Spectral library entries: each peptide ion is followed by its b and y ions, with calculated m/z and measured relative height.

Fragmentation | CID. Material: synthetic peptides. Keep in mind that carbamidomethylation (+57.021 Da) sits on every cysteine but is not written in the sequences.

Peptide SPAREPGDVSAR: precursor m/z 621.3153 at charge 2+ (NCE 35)
256.129	10	b3
333.188	10	y3
412.230	70	b4
432.257	999	y4
455.225	10	b9++
493.754	50	y9++
498.741	20	b10++
529.273	80	y10++
534.259	20	b11++
541.273	140	b5
547.283	10	y5
577.799	20	y11++
604.305	100	y6
695.347	10	b7
701.358	300	y7
810.374	979	b8
830.400	110	y8
909.442	60	b9
996.474	30	b10
1067.512	80	b11

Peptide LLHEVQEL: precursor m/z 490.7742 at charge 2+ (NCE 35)
227.175	10	b2
261.145	110	y2
360.706	60	b6++
364.234	50	b3
377.690	60	y6++
389.203	70	y3
425.227	999	b7++
434.232	30	y7++
592.345	190	b5
617.314	20	y5
720.404	609	b6
754.373	40	y6
849.446	500	b7
867.457	20	y7

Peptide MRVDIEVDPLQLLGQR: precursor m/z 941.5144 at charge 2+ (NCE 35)
502.244	140	b4
586.367	10	y5
615.328	20	b5
714.426	10	y6
744.371	60	b6
827.510	10	y7
843.439	30	b7
924.562	999	y8
958.466	729	b8
1039.589	40	y9
1138.658	50	y10
1168.603	10	b10
1267.700	30	y11
1296.662	10	b11
1380.785	110	y12
1594.880	10	y14
1707.910	10	b15

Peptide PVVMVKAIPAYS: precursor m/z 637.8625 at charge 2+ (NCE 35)
197.128	50	b2
269.113	110	y2
296.197	60	b3
340.150	10	y3
375.213	20	y7++
427.237	50	b4
437.203	649	y4
468.291	10	b9++
490.268	20	y9++
503.810	50	b10++
526.306	110	b5
550.287	80	y5
585.341	709	b11++
589.336	40	y11++
621.324	80	y6
654.401	20	b6
725.438	50	b7
749.419	70	y7
838.522	999	b8
848.488	80	y8
935.575	10	b9
979.528	120	y9
1006.612	150	b10
1078.597	210	y10